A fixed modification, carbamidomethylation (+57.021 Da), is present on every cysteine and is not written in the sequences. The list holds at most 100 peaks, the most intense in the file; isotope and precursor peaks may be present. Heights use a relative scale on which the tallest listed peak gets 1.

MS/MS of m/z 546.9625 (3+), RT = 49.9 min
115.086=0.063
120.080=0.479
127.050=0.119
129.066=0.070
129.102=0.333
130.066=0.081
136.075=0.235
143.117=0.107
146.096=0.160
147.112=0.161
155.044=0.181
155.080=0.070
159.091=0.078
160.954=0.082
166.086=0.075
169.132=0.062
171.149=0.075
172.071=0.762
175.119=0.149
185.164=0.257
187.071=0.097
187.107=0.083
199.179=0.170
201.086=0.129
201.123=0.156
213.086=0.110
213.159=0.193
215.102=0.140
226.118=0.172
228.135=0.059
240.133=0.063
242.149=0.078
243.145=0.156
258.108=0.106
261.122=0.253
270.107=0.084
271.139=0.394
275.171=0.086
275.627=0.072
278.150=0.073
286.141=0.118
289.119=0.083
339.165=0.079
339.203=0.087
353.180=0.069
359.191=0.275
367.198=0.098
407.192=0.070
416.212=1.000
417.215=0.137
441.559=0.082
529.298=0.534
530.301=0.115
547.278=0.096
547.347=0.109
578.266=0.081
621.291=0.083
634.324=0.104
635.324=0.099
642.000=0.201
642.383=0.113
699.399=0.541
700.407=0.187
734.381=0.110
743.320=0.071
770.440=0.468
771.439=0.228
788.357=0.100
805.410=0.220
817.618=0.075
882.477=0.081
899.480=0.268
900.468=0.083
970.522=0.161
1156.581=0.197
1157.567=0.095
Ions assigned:
- 147.112: y(1) +K
- 359.191: y(3) +PD
- 416.212: y(4) +G
- 529.298: y(5) +L
- 642.383: y(6) +L
- 699.399: y(7) +G
- 770.440: y(8) +A
- 899.480: y(9) +E
- 970.522: y(10) +A
- 1156.581: y(12) +DA
- 172.071: b(2) +GN
- 271.139: b(3) +V
- 129.102: y(1)-H2O
- 155.044: b(2)-NH3
- 367.198: b(4)-NH3
- 243.145: a(3)
- 129.066: int. AG
- 155.080: int. GP
- 185.164: int. VL-CO
- 187.071: int. DA
- 187.107: int. VD-CO
- 201.086: int. AE
- 213.086: int. PD
- 213.159: int. VL
- 215.102: int. VD
- 242.149: int. AGL
- 258.108: int. DAA
- 270.107: int. GPD
- 286.141: int. VDA
- 417.215: y(4)+i
- 530.301: y(5)+i
- 700.407: y(7)+i
- 771.439: y(8)+i
Leading candidate: GNVLVDAAEAGLLGPDK
Posterior probability: 0.99
Modifications: none
Formula: C71H119N19O25
Calculated mass: 1637.8625 Da
Mass error: +2.0 ppm
Explained intensity: 61%
From protein: Synaptotagmin 11 (SYT11, A0A8C0PPA7)
Residues: 92-108
Species: Canis lupus

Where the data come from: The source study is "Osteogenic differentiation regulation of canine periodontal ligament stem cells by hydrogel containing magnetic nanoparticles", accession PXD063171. Sample origin: Canis lupus lupus. Peptides were generated by digestion with trypsin. Acquisition was done on Q Exactive.